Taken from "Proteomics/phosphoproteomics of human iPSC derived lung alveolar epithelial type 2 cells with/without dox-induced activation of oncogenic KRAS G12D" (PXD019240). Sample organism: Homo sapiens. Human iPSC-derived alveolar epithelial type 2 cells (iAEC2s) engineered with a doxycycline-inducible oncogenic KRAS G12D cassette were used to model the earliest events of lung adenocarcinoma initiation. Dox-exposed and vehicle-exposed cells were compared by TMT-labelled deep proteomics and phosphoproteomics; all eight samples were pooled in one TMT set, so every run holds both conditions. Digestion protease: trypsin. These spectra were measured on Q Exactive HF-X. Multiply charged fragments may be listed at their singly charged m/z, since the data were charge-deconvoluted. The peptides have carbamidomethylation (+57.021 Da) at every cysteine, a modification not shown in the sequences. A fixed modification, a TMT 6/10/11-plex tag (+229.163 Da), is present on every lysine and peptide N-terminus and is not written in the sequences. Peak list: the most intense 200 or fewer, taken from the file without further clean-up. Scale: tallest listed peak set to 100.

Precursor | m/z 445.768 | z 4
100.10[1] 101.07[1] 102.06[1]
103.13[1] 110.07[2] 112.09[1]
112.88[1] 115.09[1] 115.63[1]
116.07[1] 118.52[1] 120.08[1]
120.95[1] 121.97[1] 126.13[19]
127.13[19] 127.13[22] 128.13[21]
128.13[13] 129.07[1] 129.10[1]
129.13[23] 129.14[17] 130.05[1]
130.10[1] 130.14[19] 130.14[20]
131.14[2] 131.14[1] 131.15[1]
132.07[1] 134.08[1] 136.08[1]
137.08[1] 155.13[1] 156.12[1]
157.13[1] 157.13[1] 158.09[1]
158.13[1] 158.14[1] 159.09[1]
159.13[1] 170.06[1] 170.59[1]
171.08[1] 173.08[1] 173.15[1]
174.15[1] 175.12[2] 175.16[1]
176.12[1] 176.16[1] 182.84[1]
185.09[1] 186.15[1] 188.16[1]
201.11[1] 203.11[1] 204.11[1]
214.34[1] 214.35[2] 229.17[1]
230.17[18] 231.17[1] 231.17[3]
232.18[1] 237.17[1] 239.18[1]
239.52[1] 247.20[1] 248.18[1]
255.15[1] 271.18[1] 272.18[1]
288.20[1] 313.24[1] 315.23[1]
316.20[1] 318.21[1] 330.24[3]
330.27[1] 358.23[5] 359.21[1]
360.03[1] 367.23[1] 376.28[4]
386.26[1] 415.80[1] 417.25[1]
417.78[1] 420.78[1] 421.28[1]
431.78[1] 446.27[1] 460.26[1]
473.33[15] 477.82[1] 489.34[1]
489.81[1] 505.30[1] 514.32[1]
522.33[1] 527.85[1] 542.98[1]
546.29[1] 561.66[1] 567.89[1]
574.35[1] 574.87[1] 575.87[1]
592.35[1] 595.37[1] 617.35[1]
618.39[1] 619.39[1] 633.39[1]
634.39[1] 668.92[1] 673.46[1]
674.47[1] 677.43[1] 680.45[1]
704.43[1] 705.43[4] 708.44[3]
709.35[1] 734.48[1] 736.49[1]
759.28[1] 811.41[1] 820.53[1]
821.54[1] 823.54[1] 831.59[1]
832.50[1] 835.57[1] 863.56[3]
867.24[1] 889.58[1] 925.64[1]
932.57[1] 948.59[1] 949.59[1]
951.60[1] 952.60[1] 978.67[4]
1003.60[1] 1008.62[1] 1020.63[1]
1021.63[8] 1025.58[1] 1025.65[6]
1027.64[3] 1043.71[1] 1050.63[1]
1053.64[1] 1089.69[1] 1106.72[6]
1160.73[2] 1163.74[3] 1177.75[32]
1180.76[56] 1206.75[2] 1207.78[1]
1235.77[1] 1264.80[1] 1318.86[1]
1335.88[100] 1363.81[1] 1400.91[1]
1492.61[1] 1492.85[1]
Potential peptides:
  RKNITYEELR	0.90
Modifications: only the fixed ones | Theoretical neutral mass: 1779.0409 Da | Matched intensity: 40% | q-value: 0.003 | Protein's organism: Homo sapiens
Peak identities:
102.06,immonium E
112.09,immonium R-NH3
126.13,reporter ion
127.13,reporter ion
127.13,reporter ion
128.13,reporter ion
128.13,reporter ion
129.13,reporter ion
129.14,reporter ion
130.14,reporter ion
130.14,reporter ion
131.14,reporter ion
131.14,reporter ion
131.15,reporter ion
136.08,immonium Y
137.08,immonium Y 13C
158.09,y1-NH3
175.12,y1
230.17,tag ion
231.17,tag ion 13C
232.18,tag ion 13C2
271.18,y2-NH3
288.20,y2
417.25,y3
420.78,b3-NH3++
527.85,b5-NH3++
546.29,y4
709.35,y5
1363.81,b7
1492.85,b8